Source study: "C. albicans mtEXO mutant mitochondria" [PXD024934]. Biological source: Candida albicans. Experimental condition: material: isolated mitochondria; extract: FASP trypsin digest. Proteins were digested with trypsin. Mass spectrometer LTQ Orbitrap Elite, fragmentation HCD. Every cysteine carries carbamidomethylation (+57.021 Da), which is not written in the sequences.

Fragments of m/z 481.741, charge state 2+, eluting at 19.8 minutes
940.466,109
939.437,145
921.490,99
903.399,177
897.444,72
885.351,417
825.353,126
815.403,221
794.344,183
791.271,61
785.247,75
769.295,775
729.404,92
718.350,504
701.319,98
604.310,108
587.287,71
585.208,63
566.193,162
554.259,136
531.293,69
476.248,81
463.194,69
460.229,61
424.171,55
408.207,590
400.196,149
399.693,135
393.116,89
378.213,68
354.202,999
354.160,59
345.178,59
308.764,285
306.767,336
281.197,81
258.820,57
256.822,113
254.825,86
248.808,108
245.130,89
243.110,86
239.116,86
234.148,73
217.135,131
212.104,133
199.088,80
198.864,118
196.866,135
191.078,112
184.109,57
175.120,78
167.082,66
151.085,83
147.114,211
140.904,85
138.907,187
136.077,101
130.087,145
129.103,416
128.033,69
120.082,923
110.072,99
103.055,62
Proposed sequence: FPNQNQSK
ID confidence: confident
Modified residues: none
Explained intensity: 35%
Bonds covered: 6 of 7
From protein: Cytochrome c oxidase subunit (CAALFM_C604250WA, A0A1D8PQD5)
Location: 19-26
Taxon: Candida albicans
Residues whose order the peaks leave open: N5-Q6
Peaks accounted for:
940.466,109 [unassigned]
939.437,145 [unassigned]
921.490,99 [unassigned]
903.399,177 [unassigned]
897.444,72 [unassigned]
885.351,417 [unassigned]
825.353,126 [unassigned]
815.403,221 [y7]
794.344,183 [unassigned]
791.271,61 [unassigned]
785.247,75 [unassigned]
769.295,775 [unassigned]
729.404,92 [unassigned]
718.350,504 [y6]
701.319,98 [y6-NH3]
604.310,108 [y5]
587.287,71 [y5-NH3]
585.208,63 [unassigned]
566.193,162 [unassigned]
554.259,136 [unassigned]
531.293,69 [unassigned]
476.248,81 [y4]
463.194,69 [unassigned]
460.229,61 [unassigned]
424.171,55 [unassigned]
408.207,590 [y7++]
400.196,149 [unassigned]
399.693,135 [y7-NH3++]
393.116,89 [unassigned]
378.213,68 [unassigned]
354.202,999 [unassigned]
354.160,59 [unassigned]
345.178,59 [y3-NH3]
308.764,285 [unassigned]
306.767,336 [unassigned]
281.197,81 [unassigned]
258.820,57 [unassigned]
256.822,113 [unassigned]
254.825,86 [unassigned]
248.808,108 [unassigned]
245.130,89 [b2]
243.110,86 [unassigned]
239.116,86 [unassigned]
234.148,73 [y2]
217.135,131 [a2]
212.104,133 [unassigned]
199.088,80 [unassigned]
198.864,118 [unassigned]
196.866,135 [unassigned]
191.078,112 [unassigned]
184.109,57 [unassigned]
175.120,78 [unassigned]
167.082,66 [unassigned]
151.085,83 [unassigned]
147.114,211 [y1]
140.904,85 [unassigned]
138.907,187 [unassigned]
136.077,101 [unassigned]
130.087,145 [y1-NH3]
129.103,416 [y1-H2O]
128.033,69 [unassigned]
120.082,923 [imm(F)]
110.072,99 [unassigned]
103.055,62 [unassigned]